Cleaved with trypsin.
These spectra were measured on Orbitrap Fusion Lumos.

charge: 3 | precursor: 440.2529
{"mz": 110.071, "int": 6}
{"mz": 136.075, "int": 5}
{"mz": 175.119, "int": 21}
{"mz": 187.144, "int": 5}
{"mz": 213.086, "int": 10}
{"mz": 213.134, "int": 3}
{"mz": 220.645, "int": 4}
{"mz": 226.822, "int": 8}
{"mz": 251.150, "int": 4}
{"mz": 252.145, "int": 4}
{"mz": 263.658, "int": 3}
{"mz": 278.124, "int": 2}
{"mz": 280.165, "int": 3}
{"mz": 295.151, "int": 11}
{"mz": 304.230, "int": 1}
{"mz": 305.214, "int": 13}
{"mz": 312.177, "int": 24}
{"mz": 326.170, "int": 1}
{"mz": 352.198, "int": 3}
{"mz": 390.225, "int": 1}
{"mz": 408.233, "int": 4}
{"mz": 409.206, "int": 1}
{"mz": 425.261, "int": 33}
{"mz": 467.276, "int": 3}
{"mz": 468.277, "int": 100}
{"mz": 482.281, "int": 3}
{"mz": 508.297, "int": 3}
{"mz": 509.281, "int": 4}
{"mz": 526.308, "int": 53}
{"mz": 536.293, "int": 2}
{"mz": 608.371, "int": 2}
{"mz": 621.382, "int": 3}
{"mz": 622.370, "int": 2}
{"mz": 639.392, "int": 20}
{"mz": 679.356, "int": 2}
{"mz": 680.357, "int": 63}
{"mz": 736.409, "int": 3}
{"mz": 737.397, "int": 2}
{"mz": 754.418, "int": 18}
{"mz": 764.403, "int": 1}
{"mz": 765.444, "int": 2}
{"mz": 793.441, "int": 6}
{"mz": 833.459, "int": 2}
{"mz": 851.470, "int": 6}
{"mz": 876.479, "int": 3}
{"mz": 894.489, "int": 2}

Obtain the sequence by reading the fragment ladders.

The precursor ion (m/z 440.2529, charge 3+) has a neutral mass of 1317.737 Da.

y series read C-terminus first; origin at water plus a proton (19.018):
y1 175.119: +156.101 = R
y2 312.177: +137.058 = H
y3 425.261: +113.084 = L/I
y4 526.308: +101.047 = T
y5 639.392: +113.084 = L/I
y6 754.418: +115.026 = D
y7 851.470: +97.052 = P
MH+ exceeds the last y ion by 467.27, corresponding to Y with the terminal +304.21

b ions read from the N-terminal end; the starting point is a proton (1.007):
b1 468.277: +467.270 = Y with the terminal +304.21
b3 680.357: +212.080 = possibly D + P (order not shown)
b4 793.441: +113.084 = L/I
b5 894.489: +101.048 = T
Spacing between the final b ion and MH+ minus water: 406.24 = residues left unassigned

We match the spectrum to [TMTpro]-YPDLTLHR, calculated mass 1317.737 Da. Note that the steps do not separate L from I.

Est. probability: 0.99
Peak assignments: y1 +R = 175.119 | y2 +H = 312.177 | y3 +L = 425.261 | y3^2 = 213.134 | y4 +T = 526.308 | y4^2 = 263.658 | y5 +L = 639.392 | y6 +D = 754.418 | y6^3 = 252.145 | y7 +P = 851.470 | b1 +[TMTpro]-Y = 468.277 | b3 +PD = 680.357 | b4 +L = 793.441 | b5 +T = 894.489 | y2-17 = 295.151 | y3-17 = 408.233 | y4-18 = 508.297 | y4-17 = 509.281 | y5-18 = 621.382 | y5-17 = 622.370 | y6-18 = 736.409 | y6-17 = 737.397 | y7-18 = 833.459 | b5-18 = 876.479 | a4 = 765.444 | internal PD = 213.086 | internal LH = 251.150 | internal PDL = 326.170 | internal TLH = 352.198 | immonium H = 110.071 | immonium Y = 136.075 | cleaved tag = 305.214